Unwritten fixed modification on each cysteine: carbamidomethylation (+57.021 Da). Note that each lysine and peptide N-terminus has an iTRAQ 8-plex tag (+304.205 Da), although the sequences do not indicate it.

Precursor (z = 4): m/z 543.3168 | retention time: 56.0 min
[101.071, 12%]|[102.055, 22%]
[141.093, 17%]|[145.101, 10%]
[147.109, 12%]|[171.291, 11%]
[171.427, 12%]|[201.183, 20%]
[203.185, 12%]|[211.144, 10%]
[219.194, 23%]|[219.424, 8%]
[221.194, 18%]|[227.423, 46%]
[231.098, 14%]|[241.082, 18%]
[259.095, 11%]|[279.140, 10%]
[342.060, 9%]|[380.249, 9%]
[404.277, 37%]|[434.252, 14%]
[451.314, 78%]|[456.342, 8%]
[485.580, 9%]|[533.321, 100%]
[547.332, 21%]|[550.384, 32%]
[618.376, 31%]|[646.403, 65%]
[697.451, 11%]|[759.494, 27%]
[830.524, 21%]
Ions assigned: immonium E = 102.055; TE internal = 231.098; b1 = 404.277; y1 = 451.314; b2 = 533.321; y2 = 550.384; b3 = 646.403; y3 = 697.451; b4 = 759.494; b5 = 830.524
Sequence: VEIIAVTEENAFVK
Assignment confidence: almost certain, 99%
Mods: only the fixed ones
Molecular formula: C85[13C]14H164N22[15N]2O29
Precursor mass error: -5.8 ppm
Explained intensity: 54%
Bond coverage: 8 of 13
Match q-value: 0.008

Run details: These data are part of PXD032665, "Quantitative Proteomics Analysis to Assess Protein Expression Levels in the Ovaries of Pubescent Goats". In terms of species, the sample is from Capra hircus. Conditions of this sample: strain: Anhui white goat; material: ovary; itraq mix: prepubertal and pubertal ovaries. The protease used was trypsin. The data come from Q Exactive HF.